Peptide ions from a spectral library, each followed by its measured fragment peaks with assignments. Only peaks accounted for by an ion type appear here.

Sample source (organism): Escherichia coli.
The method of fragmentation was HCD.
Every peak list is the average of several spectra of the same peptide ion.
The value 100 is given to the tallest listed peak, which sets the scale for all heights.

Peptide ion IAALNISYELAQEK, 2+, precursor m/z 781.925
129.102 25 y1-18
130.087 14 y1-17
136.076 27 imm(Y)
147.113 24 y1
157.134 61 a2
173.129 38 internal IS-28
183.113 17 internal IS-18
200.104 13 internal AQ
201.124 31 internal IS
223.108 12 internal SY-28
251.103 12 internal SY
256.166 100 b3
258.145 13 y2-18
276.156 12 y2
299.172 33 internal ALN
370.209 21 internal AALN
380.146 22 internal SYE
386.205 18 y3-18
387.189 23 y3-17
404.215 18 y3
466.268 18 b5-17
475.254 39 y4
483.295 15 b5
588.337 27 y5
717.379 19 y6
880.445 22 y7
967.475 68 y8
1080.559 22 y9
1194.606 28 y10
Assignment confidence: 99%

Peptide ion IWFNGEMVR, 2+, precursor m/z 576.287
84.045 16 imm(E-18)
86.097 100 imm(L/I)
102.055 9 imm(E)
120.081 31 imm(F)
159.092 27 imm(W)
175.119 16 y1
272.175 35 a2
300.170 23 b2
405.227 6 y3
591.291 12 y5
705.334 27 y6
852.402 75 y7
1038.482 8 y8
Assignment confidence: 99%

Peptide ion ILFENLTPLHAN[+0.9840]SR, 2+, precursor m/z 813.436
120.081 27 imm(F)
175.119 15 y1
187.072 5 internal AN[+0.9840]
199.181 31 a2
211.144 5 internal PL
215.139 6 internal LT
227.175 34 b2
228.134 7 internal NL
249.123 5 internal FE-28
261.159 5 internal LF
262.151 100 y2
277.118 11 internal FE
374.244 6 b3
377.178 14 y3
390.203 4 internal LFE
391.160 12 internal FEN
448.215 11 y4
534.268 6 internal PLHAN[+0.9840]
585.274 10 y5
600.304 6 b5-17
617.330 7 b5
700.356 11 y12^2
795.411 64 y7
804.922 4 precursor-17^2
896.459 32 y8
1009.544 11 y9
1123.585 16 y10
1252.629 11 y11
1364.720 6 b12
1399.698 11 y12
Assignment confidence: 99%